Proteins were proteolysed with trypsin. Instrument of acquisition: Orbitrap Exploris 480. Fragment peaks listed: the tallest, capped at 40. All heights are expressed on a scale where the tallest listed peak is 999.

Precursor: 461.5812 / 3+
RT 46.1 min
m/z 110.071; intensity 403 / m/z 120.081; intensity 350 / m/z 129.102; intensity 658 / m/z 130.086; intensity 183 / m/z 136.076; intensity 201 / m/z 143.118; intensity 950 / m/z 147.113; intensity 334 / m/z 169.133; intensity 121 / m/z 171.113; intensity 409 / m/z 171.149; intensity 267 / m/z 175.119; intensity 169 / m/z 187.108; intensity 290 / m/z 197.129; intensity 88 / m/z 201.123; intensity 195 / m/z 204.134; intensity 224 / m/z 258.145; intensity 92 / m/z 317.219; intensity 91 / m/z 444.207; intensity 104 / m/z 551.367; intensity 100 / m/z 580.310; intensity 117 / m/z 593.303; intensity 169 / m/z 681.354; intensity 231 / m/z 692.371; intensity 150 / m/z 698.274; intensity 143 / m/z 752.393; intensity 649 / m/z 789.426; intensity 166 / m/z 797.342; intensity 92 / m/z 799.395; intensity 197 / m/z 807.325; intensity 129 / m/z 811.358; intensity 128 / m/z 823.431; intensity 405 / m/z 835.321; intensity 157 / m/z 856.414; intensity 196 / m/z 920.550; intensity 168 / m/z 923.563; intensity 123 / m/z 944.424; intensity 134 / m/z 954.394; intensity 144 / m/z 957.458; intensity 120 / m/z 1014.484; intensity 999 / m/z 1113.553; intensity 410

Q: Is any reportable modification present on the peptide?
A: No, nothing to report.

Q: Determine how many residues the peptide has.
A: A total of 14 residues.

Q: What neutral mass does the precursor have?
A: 1381.722 Da, the result of (m/z minus 1.00728) times 3.

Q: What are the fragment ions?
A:
110.071  Imm-H
129.102  y1-H2O
130.086  y1-NH3
143.118  a2
147.113  y1
171.113  b2
187.108  y2-NH3
204.134  y2
258.145  int(VGT)
317.219  y3
799.395  y7
856.414  y8
957.458  y9
1014.484  y10
1113.553  y11

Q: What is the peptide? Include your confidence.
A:
* GIVVGTGHDTEIGK, probability 0.99

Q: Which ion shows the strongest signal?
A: mz=1014.484; ion=y10; description=the last 10 residues (GTGHDTEIGK), charge 1+

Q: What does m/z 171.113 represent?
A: The peak at m/z 171.113 is b2: the first 2 residues (GI), charge 1+.

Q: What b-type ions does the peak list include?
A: b2.

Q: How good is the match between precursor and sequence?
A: Computed m/z 461.5807, giving +1.2 ppm error.